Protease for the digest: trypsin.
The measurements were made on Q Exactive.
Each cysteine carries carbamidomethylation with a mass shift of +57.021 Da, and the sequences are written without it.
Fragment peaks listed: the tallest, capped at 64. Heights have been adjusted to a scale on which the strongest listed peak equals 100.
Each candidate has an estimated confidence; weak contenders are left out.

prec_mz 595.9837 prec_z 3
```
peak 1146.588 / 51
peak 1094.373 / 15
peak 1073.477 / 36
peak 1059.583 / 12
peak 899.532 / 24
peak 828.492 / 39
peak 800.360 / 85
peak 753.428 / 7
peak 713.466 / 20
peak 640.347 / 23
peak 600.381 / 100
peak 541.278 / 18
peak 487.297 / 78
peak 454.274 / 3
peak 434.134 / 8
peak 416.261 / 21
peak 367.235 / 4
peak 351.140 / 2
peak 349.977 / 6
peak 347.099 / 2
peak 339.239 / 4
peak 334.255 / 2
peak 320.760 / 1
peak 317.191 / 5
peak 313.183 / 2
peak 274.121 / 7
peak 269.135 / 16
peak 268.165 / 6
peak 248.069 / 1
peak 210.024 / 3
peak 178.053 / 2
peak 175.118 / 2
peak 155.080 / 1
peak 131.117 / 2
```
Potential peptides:
#1 LCPGIVSCADIIAVAAR 99%
Modifications: only the fixed ones
Molecular formula: C76H132N22O23S2
Precursor error: +0.9 ppm
Intensity explained: 74%
Bonds covered: 11 of 16
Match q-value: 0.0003
Measured neutral mass: 1784.929 Da
Order not fixed by the main ion series: L1-C2, P3-I5, S7-C8
Ions assigned: internal PG (155.080) | y1 (175.118) | internal SC (248.069) | internal PGI (268.165) | b2 (274.121) | y3 (317.191) | internal CAD (347.099) | internal PGIV (367.235) | y4 (416.261) | internal SCAD (434.134) | y5 (487.297) | b5 (541.278) | y6 (600.381) | b6 (640.347) | y7 (713.466) | y8 (828.492) | y9 (899.532) | b10 (1073.477) | y11 (1146.588)